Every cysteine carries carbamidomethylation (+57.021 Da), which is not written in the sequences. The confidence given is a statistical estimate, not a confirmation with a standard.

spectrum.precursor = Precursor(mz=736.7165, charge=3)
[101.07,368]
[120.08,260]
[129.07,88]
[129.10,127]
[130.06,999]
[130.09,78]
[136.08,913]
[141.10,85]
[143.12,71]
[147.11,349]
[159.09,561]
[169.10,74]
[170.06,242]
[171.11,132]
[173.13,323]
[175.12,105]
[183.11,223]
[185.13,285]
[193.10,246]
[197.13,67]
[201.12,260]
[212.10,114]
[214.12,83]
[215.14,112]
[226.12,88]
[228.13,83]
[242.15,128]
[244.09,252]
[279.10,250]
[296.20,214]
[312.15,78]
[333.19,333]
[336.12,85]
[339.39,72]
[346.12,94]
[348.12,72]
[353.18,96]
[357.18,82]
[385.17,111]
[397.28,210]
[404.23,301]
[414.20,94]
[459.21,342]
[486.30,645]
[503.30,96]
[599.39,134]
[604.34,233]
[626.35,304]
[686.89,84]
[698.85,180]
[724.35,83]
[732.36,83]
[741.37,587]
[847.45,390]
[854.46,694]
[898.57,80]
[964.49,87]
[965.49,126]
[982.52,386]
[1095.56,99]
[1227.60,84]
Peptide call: LSEELQGLDQLQLDNDVLR[+10.0083] [highly likely]
Chemical formula: C87[13C]6H156N22[15N]4O35 | Error: -1.5 ppm | Cleavages seen: 8 of 18 | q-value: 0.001 | Protein: Upstream stimulatory factor 1 (USF1, P22415) | Neutral mass: 2207.128 Da
Peak identities:
- imm. Q, 101.07
- a2, 173.13
- b2-H2O, 183.11
- y1, 185.13
- b2, 201.12
- b3-H2O, 312.15
- internal SEE, 346.12
- internal LDQ, 357.18
- y3, 397.28
- b4, 459.21
- y5, 626.35
- y6-NH3, 724.35
- y6, 741.37
- y7, 854.46
- y8-NH3, 965.49
- y8, 982.52

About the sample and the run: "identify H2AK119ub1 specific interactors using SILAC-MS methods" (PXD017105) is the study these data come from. Taxon: Homo sapiens. The proteins had been digested by trypsin. Tandem mass spectra were obtained on Q Exactive by means of HCD fragmentation.